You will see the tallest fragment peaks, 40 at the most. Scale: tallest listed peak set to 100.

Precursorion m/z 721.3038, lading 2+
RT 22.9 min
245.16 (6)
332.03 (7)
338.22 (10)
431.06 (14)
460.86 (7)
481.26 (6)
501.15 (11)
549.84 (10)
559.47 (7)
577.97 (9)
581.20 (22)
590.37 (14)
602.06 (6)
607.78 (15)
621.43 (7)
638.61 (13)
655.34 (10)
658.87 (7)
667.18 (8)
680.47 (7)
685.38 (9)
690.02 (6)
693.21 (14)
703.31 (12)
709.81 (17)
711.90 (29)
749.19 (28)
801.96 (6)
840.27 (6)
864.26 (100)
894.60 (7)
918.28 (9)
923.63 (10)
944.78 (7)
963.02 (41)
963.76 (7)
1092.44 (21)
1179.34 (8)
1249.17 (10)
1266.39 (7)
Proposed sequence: FDSEVDM[+15.9949]TYYR, confident
Modifications: oxidation on M7; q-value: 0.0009; From protein: Aconitate hydratase (C8U37_101223, A0A2T5IRD3); Protein positions: 876-886; Species: Trichococcus patagoniensis
Fragment annotation:
* 338.22 = y2
* 501.15 = y3
* 602.06 = y4
* 749.19 = y5
* 864.26 = y6
* 963.02 = y7
* 1092.44 = y8
* 1179.34 = y9
* 590.37 = y9^2+
* 577.97 = b5
* 693.21 = b6
* 840.27 = b7
* 581.20 = y9-H2O^2+
* 245.16 = b2-H2O
* 332.03 = b3-H2O

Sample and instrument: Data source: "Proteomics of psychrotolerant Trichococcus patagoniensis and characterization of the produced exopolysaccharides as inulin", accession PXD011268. Source species: Trichococcus patagoniensis. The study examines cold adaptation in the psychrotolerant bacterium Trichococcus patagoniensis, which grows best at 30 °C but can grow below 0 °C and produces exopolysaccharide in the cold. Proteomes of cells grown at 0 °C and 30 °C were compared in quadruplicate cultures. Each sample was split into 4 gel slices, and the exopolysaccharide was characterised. Conditions of this sample: strain: DSM 18806T; material: cells; treatment: growth at 30 °C; extract: French press lysate, in-gel tryptic digest; fraction: gel slice d. The protein sample was treated with trypsin for digestion. Run on LTQ Orbitrap, fragmented with CID. Fragment masses are of low resolution, good to about 0.5 m/z.